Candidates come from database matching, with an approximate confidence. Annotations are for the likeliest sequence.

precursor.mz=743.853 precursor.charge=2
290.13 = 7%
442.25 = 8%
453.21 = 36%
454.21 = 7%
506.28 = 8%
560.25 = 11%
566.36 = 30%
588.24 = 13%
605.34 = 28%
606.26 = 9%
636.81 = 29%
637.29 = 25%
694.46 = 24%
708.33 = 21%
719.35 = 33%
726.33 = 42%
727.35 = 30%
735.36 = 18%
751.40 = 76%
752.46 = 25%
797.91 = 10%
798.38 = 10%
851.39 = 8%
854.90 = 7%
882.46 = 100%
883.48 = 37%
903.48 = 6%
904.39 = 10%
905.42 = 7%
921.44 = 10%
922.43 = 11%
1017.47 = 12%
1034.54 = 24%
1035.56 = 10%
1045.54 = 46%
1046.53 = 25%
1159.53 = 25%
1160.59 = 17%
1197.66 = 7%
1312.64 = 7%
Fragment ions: y7 at 882.46, y6 at 751.40, y8 at 1045.54, y7 M+1 at 883.48, y3 at 453.21, b6-NH3 at 719.35, y4 at 566.36, y10^2+ at 636.81, b5 at 605.34, y9 at 1159.53, y6 M+1 at 752.46, y8 M+1 at 1046.53, y5 or y11^2+ at 694.46, b9 at 1034.54, a6 at 708.33, y9 M+1 at 1160.59, b5-NH3 at 588.24, b9-NH3 at 1017.47, b8-NH3 at 904.39, b8 at 921.44, b9 M+1 at 1035.56, b5 M+1 at 606.26, b4 at 442.25, y3 M+1 at 454.21, b10 at 1197.66, b8-NH3 M+1 at 905.42, b11 at 1312.64, y2 at 290.13, b8-H2O at 903.48
First choice: VDLNYMGQIYDR (99%)
Formula: C65H99N17O21S; Theoretical neutral mass: 1485.6922 Da; Explained intensity: 79%; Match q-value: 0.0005; Protein's organism: Saccharomyces cerevisiae; Precursor neutral mass: 1485.691 Da

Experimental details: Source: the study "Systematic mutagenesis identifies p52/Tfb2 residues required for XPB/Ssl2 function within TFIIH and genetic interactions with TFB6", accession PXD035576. Sampled organism(s): Saccharomyces cerevisiae. Protein cleavage by trypsin. Source instrument: Orbitrap Eclipse. Fragment masses are of low resolution, good to about 0.5 m/z.